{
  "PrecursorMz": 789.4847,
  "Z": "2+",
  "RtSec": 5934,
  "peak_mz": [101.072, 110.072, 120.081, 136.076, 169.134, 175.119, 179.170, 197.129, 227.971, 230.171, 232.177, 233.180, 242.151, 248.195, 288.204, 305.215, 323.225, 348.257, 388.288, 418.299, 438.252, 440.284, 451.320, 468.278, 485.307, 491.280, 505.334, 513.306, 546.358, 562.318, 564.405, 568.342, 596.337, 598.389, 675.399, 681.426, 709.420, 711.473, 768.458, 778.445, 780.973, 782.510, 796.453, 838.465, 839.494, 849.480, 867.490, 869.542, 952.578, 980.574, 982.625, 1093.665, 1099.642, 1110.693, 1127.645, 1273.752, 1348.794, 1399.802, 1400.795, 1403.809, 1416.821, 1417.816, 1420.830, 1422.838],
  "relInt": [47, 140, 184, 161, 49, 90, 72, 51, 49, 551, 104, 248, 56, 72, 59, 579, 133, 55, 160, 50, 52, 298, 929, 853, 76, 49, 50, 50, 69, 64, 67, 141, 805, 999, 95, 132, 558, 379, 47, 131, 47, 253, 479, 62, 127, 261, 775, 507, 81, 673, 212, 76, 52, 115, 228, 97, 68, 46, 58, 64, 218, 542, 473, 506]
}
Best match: (tmtpro)-YQLSAIFK(tmtpro) (99%)
Mods: a TMTpro tag on the N-terminus and a TMTpro tag on K8
Formula: C63[13C]14H122N12[15N]4O18
Theoretical neutral mass: 1576.9474 Da
Precursor error: +4.7 ppm
Matched intensity: 69%
Measured neutral mass: 1576.955 Da
Stretches of unproven order: none
Peaks accounted for: y1 +K(tmtpro) (451.320), y2 +F (598.389), y3 +I (711.473), y4 +A (782.510), y5 +S (869.542), y6 +L (982.625), y7 +Q (1110.693), b1 +(tmtpro)-Y (468.278), b2 +Q (596.337), b3 +L (709.420), b4 +S (796.453), b5 +A (867.490), b6 +I (980.574), b7 +F (1127.645), y7-NH3 (1093.665), b4-H2O (778.445), b5-H2O (849.480), a1 (440.284), a2 (568.342), a3 (681.426), a4 (768.458), a5 (839.494), a6 (952.578), a7 (1099.642), parent-NH3²⁺ (780.973), int(QL) (242.151), immonium Q (101.072), immonium F (120.081), immonium Y (136.076), cleaved tag (305.215)

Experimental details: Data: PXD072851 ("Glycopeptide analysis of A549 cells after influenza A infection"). Recorded for this sample: organism: Homo sapiens; influenza A virus; strain: A549; material: cells; fraction: F13. The digestion used trypsin. Ion dissociation was performed by HCD.